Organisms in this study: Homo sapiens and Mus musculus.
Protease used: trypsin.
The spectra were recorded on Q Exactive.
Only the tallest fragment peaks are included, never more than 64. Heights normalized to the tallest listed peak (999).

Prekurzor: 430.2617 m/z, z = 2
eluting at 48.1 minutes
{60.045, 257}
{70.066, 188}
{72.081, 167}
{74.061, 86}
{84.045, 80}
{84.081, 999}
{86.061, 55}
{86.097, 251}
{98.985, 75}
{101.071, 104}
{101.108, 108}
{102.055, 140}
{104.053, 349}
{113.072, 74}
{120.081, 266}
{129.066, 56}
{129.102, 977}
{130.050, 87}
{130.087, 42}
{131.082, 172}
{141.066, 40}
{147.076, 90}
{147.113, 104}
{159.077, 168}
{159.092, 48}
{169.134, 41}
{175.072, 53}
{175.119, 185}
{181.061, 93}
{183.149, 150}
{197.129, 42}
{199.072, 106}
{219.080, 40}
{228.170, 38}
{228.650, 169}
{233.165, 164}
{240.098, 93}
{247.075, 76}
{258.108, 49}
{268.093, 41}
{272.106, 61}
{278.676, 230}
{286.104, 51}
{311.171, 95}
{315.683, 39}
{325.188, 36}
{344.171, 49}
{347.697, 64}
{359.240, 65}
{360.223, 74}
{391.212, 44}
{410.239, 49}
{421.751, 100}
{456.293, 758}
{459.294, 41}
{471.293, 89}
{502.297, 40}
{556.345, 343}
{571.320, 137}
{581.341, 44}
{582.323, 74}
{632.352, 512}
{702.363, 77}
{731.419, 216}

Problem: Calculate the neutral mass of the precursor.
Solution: 858.509 Da, i.e. (m/z − 1.00728) × 2.

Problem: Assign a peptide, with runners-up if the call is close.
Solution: KVGTLWR (0.90)

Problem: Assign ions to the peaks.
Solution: 175.12 -> y1 | 632.35 -> y5 | 731.42 -> y6 | 228.17 -> b2 | 344.17 -> y2-17 | 101.11 -> a1 | 421.75 -> precursor-17^2+ | 72.08 -> Imm-V | 74.06 -> Imm-T | 84.08 -> Imm-K-17 | 86.10 -> Imm-L/I | 159.09 -> Imm-W
Probably co-isolated: GTMDPALR (2+, m/z 430.72): 159.08 -> b2 | 359.24 -> y3 | 456.29 -> y4 | 571.32 -> y5 | 702.36 -> y6